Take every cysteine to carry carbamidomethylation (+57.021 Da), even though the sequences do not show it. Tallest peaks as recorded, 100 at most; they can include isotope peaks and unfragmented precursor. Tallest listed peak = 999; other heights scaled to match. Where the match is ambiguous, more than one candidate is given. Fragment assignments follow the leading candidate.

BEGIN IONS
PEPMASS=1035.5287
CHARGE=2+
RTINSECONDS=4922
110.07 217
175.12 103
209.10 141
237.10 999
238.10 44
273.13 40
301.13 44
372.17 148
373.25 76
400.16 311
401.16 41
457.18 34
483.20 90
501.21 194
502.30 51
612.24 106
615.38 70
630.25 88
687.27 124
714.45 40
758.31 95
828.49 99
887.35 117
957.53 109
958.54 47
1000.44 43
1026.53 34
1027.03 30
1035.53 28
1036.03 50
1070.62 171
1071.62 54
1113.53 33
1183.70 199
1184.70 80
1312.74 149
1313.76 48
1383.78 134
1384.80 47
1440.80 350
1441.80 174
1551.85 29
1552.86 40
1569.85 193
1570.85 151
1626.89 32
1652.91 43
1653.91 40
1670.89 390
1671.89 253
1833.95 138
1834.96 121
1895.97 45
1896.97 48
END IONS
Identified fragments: 175.12 is y1 +R, 373.25 is y3 +VV, 502.30 is y4 +E, 615.38 is y5 +L, 714.45 is y6 +V, 828.49 is y7 +N, 957.53 is y8 +E, 1070.62 is y9 +I, 1183.70 is y10 +L, 1312.74 is y11 +E, 1383.78 is y12 +A, 1440.80 is y13 +G, 1569.85 is y14 +E, 1670.89 is y15 +T, 1833.95 is y16 +Y, 237.10 is b2 +(ac)-GH, 400.16 is b3 +Y, 501.21 is b4 +T, 630.25 is b5 +E, 687.27 is b6 +G, 758.31 is b7 +A, 887.35 is b8 +E, 1000.44 is b9 +L, 1551.85 is y14-18, 483.20 is b4-18, 612.24 is b5-18, 209.10 is a2, 372.17 is a3, 1035.53 is p(2+), 273.13 is internal HY-28, 301.13 is internal HY, 110.07 is immonium H, 238.10 is b2 iso1, 401.16 is b3 iso1, 958.54 is y8 iso1, 1036.03 is p(2+) iso1, 1071.62 is y9 iso1, 1184.70 is y10 iso1, 1441.80 is y13 iso1, 1552.86 is y14-18 iso1, 1570.85 is y14 iso1, 1671.89 is y15 iso1, 1834.96 is y16 iso1
Best match: (ac)-GHYTEGAELIENVLEVVR, probability 99%
PTMs: acetylation on the N-terminus | Elemental formula: C91H144N24O31 | Bonds covered: 15 of 17 | Organism: Homo sapiens | Observed mass: 2069.043 Da | Order not fixed by the main ion series: G1-H2

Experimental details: The sample was taken from Homo sapiens. Sample details: clinical group: histologically normal; time: adult; material: platelets; extract: SDS-PAGE gel protein fractionation; method: gel fractionation, LTQ Orbitrap Elite; fraction: 12. Protease for the digest: trypsin. Dissociation method: HCD.